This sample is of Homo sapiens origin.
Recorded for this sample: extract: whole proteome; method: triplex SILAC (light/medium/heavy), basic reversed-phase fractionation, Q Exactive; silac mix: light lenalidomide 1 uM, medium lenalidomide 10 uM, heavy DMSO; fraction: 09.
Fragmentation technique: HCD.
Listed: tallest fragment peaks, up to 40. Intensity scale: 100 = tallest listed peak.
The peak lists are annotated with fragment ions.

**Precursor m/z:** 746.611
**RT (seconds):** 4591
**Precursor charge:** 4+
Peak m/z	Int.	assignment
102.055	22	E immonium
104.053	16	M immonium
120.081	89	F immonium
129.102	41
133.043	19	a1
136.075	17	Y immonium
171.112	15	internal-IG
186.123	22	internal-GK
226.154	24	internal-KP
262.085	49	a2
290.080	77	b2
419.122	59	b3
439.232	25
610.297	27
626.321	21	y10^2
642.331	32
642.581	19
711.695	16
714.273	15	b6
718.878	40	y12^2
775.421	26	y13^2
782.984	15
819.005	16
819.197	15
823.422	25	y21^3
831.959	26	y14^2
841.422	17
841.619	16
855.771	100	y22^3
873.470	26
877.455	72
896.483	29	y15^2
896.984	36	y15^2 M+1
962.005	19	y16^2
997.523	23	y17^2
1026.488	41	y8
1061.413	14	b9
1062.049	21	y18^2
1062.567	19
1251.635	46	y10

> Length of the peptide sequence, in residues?
25 residues.

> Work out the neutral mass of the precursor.
In daltons, 2982.415, from (m/z − 1.00728) × 4.

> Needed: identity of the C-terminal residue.
Arginine, R.

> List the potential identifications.
C[Carbamidomethyl]EEPPTFEAMELIGKPKPYYEIGER, probability 99%

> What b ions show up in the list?
b2, b3, b6 and b9.

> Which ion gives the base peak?
mz=855.771; ion=y22^3; description=the last 22 residues (PPTFEAMELIGKPKPYYEIGER), charge 3+